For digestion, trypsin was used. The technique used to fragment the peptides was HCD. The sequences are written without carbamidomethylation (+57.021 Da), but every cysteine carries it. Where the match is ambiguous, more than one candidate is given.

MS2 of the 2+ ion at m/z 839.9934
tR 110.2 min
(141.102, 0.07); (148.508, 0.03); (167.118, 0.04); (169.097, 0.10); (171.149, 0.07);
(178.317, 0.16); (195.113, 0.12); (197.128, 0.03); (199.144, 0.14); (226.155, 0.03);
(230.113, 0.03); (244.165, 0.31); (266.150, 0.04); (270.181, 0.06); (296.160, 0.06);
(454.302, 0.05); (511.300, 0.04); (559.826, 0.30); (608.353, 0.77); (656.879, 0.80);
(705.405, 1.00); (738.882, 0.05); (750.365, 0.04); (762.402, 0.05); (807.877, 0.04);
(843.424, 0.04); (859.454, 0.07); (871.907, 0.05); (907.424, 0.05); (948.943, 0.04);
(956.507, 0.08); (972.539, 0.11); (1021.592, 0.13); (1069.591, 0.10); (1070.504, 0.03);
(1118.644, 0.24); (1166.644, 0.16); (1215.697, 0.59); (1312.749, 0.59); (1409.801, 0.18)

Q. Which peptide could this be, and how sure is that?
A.
1) VVAPPPPPVEELPLPK (0.99)

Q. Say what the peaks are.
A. 244.165 y2, 454.302 y4, 1021.592 y9, 511.300 y9++, 1118.644 y10, 559.826 y10++, 1215.697 y11, 608.353 y11++, 1312.749 y12, 656.879 y12++, 1409.801 y13, 705.405 y13++, 199.144 b2, 270.181 b3, 226.155 y2-H2O, 171.149 a2, 141.102 internal AP-CO, 167.118 internal PP-CO, 169.097 internal AP, 195.113 internal PP, 197.128 internal PV, 266.150 internal APP